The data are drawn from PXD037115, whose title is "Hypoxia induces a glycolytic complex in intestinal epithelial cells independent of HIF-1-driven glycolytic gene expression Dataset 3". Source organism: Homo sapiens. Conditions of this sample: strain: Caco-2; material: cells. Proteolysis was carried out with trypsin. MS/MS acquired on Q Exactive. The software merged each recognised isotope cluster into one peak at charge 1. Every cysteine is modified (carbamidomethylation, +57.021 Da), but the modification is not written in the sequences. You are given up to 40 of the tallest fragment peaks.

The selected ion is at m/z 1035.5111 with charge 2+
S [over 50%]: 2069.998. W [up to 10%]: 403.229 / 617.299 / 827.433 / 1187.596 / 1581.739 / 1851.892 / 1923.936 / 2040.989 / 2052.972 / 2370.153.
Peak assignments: b(4) (403.229) | y(6) (617.299) | y(8) (827.433) | y(17) (1851.892) | b(18) (1923.936) | precursor (2069.998)
Candidates, best first:
1. AFLASPEYVNLPINGNGKQ plus a potassium ion in place of a proton (+37.956 Da), site not determined, 0.40
2. something else, 0.60
Neutral mass: 2069.008 Da